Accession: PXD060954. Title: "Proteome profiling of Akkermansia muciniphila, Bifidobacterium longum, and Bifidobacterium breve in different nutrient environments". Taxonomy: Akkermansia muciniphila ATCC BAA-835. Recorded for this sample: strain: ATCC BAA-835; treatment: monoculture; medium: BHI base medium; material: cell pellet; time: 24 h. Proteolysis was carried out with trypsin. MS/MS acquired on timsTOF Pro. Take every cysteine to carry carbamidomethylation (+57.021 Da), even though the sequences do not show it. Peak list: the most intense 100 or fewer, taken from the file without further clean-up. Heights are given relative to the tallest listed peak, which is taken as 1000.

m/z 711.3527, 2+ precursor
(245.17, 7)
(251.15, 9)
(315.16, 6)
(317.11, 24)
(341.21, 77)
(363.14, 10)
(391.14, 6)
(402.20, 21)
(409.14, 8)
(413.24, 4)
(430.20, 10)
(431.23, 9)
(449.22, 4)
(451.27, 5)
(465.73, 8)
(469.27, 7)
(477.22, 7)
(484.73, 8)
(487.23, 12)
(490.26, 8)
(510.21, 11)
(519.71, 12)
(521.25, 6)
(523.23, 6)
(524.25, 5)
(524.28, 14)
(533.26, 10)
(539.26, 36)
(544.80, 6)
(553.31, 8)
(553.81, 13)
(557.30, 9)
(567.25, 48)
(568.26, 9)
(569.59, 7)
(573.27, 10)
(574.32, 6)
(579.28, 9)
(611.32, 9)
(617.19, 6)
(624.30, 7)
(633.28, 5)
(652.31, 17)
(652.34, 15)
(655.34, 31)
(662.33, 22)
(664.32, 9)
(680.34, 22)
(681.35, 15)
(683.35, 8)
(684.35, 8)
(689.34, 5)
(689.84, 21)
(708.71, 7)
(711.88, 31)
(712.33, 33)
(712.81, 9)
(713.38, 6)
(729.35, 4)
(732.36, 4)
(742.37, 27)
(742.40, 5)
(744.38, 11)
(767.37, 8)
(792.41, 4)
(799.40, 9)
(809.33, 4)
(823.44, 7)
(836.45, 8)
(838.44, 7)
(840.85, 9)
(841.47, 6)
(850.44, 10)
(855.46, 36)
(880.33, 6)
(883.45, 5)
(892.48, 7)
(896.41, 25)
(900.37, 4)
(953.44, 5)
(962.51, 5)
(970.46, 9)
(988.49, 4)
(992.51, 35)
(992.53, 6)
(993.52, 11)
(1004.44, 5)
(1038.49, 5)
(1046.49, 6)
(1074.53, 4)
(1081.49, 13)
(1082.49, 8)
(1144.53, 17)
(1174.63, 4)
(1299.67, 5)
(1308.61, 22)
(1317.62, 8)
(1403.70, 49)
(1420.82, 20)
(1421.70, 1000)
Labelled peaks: y3 at 341.21; y6 at 655.34; y7 at 742.37; y8 at 855.46; y9 at 992.51; y10(2+) at 553.31; b4 at 317.11; b5 at 430.20; b6 at 567.25; b7 at 680.34; b8 at 767.37; b9 at 896.41; b10 at 953.44; b10(2+) at 477.22; b11 at 1081.49; y4-H2O at 451.27; y8-NH3 at 838.44; y10-NH3(2+) at 544.80; b7-H2O at 662.33; a5 at 402.20; a6 at 539.26; precursor at 1421.70; y9 M+1 at 993.52; b11 M+1 at 1082.49
Candidate: GGSDLHLSEGQPPK
Confidence: 99%
Formula: C60H96N18O22; Theoretical neutral mass: 1420.6947 Da; Precursor error: -2.7 ppm; Matched intensity: 68%; Bonds covered: 8 of 13; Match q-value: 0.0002; Taxon: Akkermansia muciniphila